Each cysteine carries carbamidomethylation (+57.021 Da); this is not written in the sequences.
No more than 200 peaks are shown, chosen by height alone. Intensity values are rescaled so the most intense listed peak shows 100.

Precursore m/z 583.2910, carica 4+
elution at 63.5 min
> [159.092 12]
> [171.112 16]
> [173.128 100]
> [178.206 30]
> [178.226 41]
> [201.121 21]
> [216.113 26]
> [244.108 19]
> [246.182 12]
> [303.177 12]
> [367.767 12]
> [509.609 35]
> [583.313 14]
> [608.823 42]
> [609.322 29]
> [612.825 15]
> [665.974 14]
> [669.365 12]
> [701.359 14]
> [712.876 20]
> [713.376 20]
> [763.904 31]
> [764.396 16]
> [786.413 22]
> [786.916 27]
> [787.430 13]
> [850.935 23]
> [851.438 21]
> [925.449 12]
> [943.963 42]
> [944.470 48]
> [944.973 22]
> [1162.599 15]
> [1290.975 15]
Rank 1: SIGWGEEFSLSK[GG]HPQGTEVK
Match confidence: 90%
Also possible: none found
Molecular formula: C103H156N28O34
Calculated monoisotopic mass: 2329.1339 Da
Error: +0.4 ppm
Explained intensity: 58%
Bonds covered: 8 of 19
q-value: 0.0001
Protein match: Protein archease (ZBTB8OS, Q8IWT0)
Position in protein: 125-144
Protein's organism: Homo sapiens
Order not shown by the fragments: S1-I2, G3-W4, G5-E6, S11-E18, V19-K20
Fragment ions:
159.092  W immonium
171.112  int. IG
173.128  a2
201.121  b2
216.113  int. GW-CO
244.108  int. GW
246.182  y2
612.825  y10(2+)
669.365  y11(2+)
712.876  y12(2+)
713.376  y12(2+)+i
786.413  y13(2+)
786.916  y13(2+)+i
850.935  y14(2+)
851.438  y14(2+)+i
943.963  y16(2+)
944.470  y16(2+)+i
944.973  y16(2+)+2i

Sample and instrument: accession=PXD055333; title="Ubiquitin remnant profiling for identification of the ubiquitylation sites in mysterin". Sample species: Homo sapiens. Sample conditions: strain: HEK293T; material: cells; genotype: mysterin RING finger and RZ finger mutant (H4014N/H4509A) overexpression; extract: K-ε-GG ubiquitin remnant peptide enrichment. The enzyme used for digestion was trypsin. Acquisition details: instrument Orbitrap Fusion Lumos, fragmentation HCD.